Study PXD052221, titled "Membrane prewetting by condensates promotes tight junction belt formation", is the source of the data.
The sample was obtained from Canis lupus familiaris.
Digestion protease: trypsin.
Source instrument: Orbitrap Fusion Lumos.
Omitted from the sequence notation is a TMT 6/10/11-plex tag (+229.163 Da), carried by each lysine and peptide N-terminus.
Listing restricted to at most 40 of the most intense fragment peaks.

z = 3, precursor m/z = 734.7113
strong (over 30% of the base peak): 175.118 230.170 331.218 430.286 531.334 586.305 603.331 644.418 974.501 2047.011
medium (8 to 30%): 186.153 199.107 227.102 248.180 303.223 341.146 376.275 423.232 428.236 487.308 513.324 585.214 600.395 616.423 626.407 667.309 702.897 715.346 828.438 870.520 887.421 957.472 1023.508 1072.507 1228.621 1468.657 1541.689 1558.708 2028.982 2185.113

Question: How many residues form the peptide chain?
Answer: Number of residues: 17.

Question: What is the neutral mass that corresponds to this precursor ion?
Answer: 2201.112 Da, the result of (m/z minus 1.00728) times 3.

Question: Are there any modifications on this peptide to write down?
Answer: No, there is none to report.

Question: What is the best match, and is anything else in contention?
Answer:
1. TVTLPENEDELEGTNRR 0.99

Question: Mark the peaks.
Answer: 175.118 [y1] | 603.331 [y5] | 423.232 [y7 2+] | 974.501 [y8] | 1558.708 [y13] | 331.218 [b1] | 430.286 [b2] | 531.334 [b3] | 644.418 [b4] | 870.520 [b6] | 1228.621 [b9] | 428.236 [y3-NH3] | 586.305 [y5-NH3] | 715.346 [y6-NH3] | 828.438 [y7-NH3] | 957.472 [y8-NH3] | 1072.507 [y9-NH3] | 1541.689 [y13-NH3] | 513.324 [b3-H2O] | 626.407 [b4-H2O] | 303.223 [a1] | 616.423 [a4] | 199.107 [PE-CO internal] | 227.102 [PE internal] | 341.146 [PEN internal] | 585.214 [PENED internal] | 230.170 [cleaved tag]

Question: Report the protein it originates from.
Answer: DNA-directed RNA polymerase subunit beta (POLR2B, A0A8I3NPE6), residues 1021 to 1037.

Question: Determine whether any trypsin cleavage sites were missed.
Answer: 1; cleavage was missed after R16.